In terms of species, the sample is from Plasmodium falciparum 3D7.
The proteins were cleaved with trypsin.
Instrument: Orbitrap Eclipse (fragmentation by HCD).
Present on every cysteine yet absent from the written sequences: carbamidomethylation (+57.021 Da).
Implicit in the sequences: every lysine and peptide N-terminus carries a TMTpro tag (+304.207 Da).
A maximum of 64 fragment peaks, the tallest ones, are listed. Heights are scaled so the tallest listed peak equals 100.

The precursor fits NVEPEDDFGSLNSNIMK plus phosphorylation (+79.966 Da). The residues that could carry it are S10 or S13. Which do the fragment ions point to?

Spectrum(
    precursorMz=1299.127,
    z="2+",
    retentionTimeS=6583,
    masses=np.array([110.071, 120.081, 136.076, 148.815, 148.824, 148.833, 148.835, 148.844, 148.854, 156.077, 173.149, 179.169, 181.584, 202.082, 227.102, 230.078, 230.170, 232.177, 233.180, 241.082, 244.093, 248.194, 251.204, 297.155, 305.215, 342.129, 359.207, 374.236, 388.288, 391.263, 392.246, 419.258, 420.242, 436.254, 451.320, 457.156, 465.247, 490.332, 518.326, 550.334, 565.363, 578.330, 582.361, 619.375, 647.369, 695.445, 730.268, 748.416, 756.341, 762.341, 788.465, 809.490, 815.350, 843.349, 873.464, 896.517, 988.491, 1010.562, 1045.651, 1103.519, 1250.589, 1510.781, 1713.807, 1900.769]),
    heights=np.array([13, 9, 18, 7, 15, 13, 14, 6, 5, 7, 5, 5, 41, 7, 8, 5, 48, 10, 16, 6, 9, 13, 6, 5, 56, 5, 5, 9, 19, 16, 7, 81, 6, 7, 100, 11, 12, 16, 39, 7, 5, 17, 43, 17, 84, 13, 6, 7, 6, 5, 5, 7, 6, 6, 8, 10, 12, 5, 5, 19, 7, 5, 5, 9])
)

S10 fits y5 at 896.517 and y6 at 1010.562; the alternative, S13, fails to. The modification lies on S10, hence NVEPEDDFGS[+79.9663]LNSNIMK.

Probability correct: 99%
Peak identities:
Imm-F	120.081
internal NS	202.082
internal EP	227.102
cleaved tag	305.215
internal PED	342.129
a1	391.263
b1	419.258
y1	451.320
internal PEDD	457.156
a2	490.332
b2	518.326
y2	582.361
a3	619.375
b3	647.369
y3	695.445
y4	809.490
b5	873.464
y5	896.517
b6	988.491
y6	1010.562
b7	1103.519
b8	1250.589